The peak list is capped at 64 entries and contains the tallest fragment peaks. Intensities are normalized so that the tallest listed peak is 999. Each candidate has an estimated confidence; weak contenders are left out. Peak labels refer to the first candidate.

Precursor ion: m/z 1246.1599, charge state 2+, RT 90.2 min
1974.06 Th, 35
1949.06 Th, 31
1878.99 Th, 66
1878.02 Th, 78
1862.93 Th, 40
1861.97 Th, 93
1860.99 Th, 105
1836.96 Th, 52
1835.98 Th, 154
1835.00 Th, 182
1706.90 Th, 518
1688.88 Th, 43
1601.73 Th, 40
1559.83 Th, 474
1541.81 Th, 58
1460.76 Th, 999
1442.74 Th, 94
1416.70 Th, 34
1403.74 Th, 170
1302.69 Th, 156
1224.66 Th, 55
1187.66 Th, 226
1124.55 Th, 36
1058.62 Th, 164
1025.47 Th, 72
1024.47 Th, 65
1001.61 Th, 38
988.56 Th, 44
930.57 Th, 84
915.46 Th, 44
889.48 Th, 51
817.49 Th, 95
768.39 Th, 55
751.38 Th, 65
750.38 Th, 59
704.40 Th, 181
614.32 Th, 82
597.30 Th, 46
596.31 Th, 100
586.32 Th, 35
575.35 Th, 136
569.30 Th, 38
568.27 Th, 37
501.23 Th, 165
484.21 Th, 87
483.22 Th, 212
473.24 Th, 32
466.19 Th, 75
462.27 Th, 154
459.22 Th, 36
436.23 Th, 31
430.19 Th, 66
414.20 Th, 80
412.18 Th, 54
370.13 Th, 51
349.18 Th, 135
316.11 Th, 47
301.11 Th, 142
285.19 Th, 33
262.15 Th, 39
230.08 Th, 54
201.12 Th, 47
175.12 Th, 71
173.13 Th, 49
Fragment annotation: y1 +R (175.12); y2 +S (262.15); y3 +S (349.18); y4 +L (462.27); y5 +I (575.35); y6 +E (704.40); y7 +I (817.49); y8 +L (930.57); y10 +GA (1058.62); y11 +E (1187.66); y12 +D (1302.69); y13 +T (1403.74); y14 +G (1460.76); y15 +V (1559.83); y16 +F (1706.90); b2 +SI (201.12); b4 +ND (430.19); b5 +A (501.23); b6 +I (614.32); y14-H2O (1442.74); y15-H2O (1541.81); y16-H2O (1688.88); y17-NH3 (1860.99); y18-NH3 (1974.06); b4-H2O (412.18); b5-H2O (483.22); b5-NH3 (484.21); b6-H2O (596.31); b7-NH3 (768.39); b8-NH3 (915.46); a2 (173.13); a5 (473.24); a6 (586.32); int(ND) (230.08); int(IK(carb)) (285.19); int(NDA) (301.11); int(INDA) (414.20)
Possible peptides:
1) SINDAIK(carb)FVGTDEGALIEILSSR, probability 90%
Modifications: carbamylation on K7; Elemental formula: C108H179N29O38; Calculated monoisotopic mass: 2490.2966 Da; Error: +3.5 ppm; Intensity explained: 77%; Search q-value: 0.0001; Neutral mass: 2490.305 Da; Residues the ladder does not order: S1-I2, N3-D4, G14-A15

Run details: Sample: Dreissena polymorpha. The sample was digested using trypsin. Mass spectrometer: Q Exactive.